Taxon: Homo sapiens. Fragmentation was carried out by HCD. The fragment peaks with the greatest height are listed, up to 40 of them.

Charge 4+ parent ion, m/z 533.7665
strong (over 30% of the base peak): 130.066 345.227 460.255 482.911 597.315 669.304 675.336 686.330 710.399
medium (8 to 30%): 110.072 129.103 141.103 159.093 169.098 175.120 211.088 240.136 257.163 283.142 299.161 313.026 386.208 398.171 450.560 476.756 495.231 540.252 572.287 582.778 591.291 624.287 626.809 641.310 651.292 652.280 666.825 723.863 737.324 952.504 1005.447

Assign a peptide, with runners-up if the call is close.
{"KQEWNPPANDNQLHDGLR": "secure, 99%"}

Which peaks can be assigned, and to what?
[(175.120, "y1"), (345.227, "y3"), (460.255, "y4"), (597.315, "y5"), (299.161, "y5^2"), (710.399, "y6"), (952.504, "y8"), (476.756, "y8^2"), (591.291, "y10^2"), (626.809, "y11^2"), (675.336, "y12^2"), (450.560, "y12^3"), (723.863, "y13^2"), (482.911, "y13^3"), (257.163, "b2"), (386.208, "b3"), (572.287, "b4"), (686.330, "b5"), (582.778, "y10-17^2"), (666.825, "y12-17^2"), (240.136, "b2-17"), (669.304, "b5-17"), (141.103, "PA-28 internal"), (169.098, "PA internal"), (283.142, "PAN internal"), (398.171, "PAND internal"), (110.072, "immonium H"), (159.093, "immonium W")]